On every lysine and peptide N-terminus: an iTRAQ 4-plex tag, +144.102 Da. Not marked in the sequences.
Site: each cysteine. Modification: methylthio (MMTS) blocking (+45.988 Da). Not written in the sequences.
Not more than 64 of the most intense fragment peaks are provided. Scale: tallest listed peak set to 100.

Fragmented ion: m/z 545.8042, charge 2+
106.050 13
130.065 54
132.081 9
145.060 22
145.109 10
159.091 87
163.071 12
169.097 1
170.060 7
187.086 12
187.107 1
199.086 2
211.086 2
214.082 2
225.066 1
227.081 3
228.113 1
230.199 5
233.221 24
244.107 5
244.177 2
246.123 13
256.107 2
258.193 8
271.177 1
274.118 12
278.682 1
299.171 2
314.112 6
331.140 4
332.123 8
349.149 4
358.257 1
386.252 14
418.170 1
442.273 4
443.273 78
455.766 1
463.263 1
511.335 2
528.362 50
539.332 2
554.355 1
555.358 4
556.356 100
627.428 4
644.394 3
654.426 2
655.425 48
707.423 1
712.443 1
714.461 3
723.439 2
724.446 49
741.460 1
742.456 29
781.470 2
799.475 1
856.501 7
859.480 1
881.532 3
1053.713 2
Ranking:
#1 LQGIVSWGS (confidence 0.99)
Modifications: only the fixed ones; Elemental formula: C47[13C]3H79N12[15N]O14; Bonds covered: 8 of 8; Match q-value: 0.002; Source protein: Serine protease 1 (PRSS1, P00760); Position in protein: 210-218; Species: Bos taurus; Order taken from the database: none
Peak identities: [(106.050, "y1"), (145.060, "y2-H2O"), (145.109, "intact tag"), (159.091, "W immonium"), (163.071, "y2"), (169.097, "internal-VS-H2O"), (187.107, "internal-VS"), (230.199, "a1"), (244.107, "internal-WG"), (246.123, "internal-SW-CO"), (256.107, "internal-SW-H2O"), (258.193, "b1"), (274.118, "internal-SW"), (299.171, "internal-QGI"), (331.140, "y3-H2O"), (349.149, "y3"), (358.257, "a2"), (386.252, "b2"), (418.170, "y4-H2O"), (443.273, "b3"), (528.362, "a4"), (539.332, "b4-NH3"), (556.356, "b4"), (627.428, "a5"), (655.425, "b5"), (714.461, "a6"), (724.446, "b6-H2O"), (742.456, "b6")]

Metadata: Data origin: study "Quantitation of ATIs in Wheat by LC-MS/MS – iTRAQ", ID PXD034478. Species listed for the study: Triticum aestivum and Triticum turgidum subsp. durum. Recorded for this sample: material: wholemeal flour (grain); extract: total extractable protein (50% 1-propanol, Tris-HCl, DTT), tryptic peptides; itraq mix: control cultivar (114, 116) and ATI-silenced line (115, 117). Peptides were produced with trypsin as the protease. Acquisition instrument: Q Exactive HF.